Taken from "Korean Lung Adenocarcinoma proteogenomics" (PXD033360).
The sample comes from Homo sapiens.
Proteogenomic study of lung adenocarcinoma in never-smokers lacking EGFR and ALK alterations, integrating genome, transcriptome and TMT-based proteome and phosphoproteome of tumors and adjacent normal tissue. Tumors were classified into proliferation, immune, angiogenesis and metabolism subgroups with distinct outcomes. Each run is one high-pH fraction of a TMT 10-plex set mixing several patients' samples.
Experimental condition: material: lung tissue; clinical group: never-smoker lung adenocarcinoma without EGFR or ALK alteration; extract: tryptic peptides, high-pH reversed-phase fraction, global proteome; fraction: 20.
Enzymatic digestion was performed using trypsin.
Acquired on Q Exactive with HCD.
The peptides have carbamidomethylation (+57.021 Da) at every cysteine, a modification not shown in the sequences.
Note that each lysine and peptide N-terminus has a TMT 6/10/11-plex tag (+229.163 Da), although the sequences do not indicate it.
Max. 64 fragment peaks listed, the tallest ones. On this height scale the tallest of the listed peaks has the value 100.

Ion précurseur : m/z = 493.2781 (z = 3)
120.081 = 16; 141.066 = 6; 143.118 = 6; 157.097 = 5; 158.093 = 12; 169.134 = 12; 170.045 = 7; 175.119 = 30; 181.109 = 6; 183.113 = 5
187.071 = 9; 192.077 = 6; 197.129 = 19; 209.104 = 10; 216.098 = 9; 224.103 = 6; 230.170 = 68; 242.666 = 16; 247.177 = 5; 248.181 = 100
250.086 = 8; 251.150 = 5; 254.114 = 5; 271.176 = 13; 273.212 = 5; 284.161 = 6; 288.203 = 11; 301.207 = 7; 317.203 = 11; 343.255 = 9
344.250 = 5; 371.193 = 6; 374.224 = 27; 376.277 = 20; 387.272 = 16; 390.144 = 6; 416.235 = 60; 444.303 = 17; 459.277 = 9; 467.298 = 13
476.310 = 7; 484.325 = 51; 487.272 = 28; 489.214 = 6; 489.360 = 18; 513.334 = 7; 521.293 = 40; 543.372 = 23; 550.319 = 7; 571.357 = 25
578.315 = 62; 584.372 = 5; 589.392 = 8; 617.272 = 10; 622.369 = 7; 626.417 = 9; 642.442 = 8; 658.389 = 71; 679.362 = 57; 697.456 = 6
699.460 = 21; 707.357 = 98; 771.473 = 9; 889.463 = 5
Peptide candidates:
- SGFGEISSPVIR (confidence 0.99)
Mods: only the fixed ones
Formula: C63[13C]4H109N16[15N]O20
Calculated mass: 1476.8139 Da
Error: -1.0 ppm
Protein's organism: Homo sapiens
Ions assigned: 120.081 -> F immonium, 158.093 -> y1-17, 169.134 -> internal-PV-28, 175.119 -> y1, 187.071 -> internal-GE, 197.129 -> internal-PV, 230.170 -> tag ion, 242.666 -> y4(2+), 271.176 -> y2-17, 284.161 -> internal-SPV, 288.203 -> y2, 317.203 -> b1, 371.193 -> internal-SSPV, 374.224 -> b2, 387.272 -> y3, 467.298 -> y4-17, 484.325 -> y4, 487.272 -> p-18(3+), 521.293 -> b3, 550.319 -> a4, 571.357 -> y5, 578.315 -> b4, 658.389 -> y6, 679.362 -> a5, 707.357 -> b5, 771.473 -> y7, 889.463 -> b7-18